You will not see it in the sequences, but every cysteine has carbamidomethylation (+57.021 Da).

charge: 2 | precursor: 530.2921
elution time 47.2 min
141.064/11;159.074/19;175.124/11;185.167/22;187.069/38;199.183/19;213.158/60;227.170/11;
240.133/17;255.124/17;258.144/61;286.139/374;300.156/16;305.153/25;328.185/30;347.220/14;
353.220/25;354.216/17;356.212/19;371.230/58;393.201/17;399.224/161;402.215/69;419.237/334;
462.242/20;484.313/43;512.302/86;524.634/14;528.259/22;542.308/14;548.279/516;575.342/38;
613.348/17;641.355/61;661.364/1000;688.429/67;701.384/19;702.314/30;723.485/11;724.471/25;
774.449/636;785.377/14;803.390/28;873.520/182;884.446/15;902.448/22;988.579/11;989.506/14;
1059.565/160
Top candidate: ADVLLEPFR, near certain
Calculated mass: 1058.5760 Da; Explained intensity: 84%; Bond coverage: 5 of 8; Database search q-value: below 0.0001; Neutral mass: 1058.570 Da; Residues the ladder does not order: A1-D2, P7-R9
Fragment annotation: 661.364 y5 | 774.449 y6 | 548.279 y4 | 286.139 b3 | 419.237 y3 | 873.520 y7 | 399.224 b4 | 512.302 b5 | 402.215 y3-NH3 | 641.355 b6 | 258.144 a3 | 213.158 internal-VL | 371.230 a4 | 484.313 a5 | 187.069 b2 | 328.185 internal-DVL | 305.153 y2-NH3 | 185.167 internal-VL-CO | 356.212 internal-LLE | 159.074 a2 | 613.348 a6

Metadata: Digestion of the proteins employed trypsin.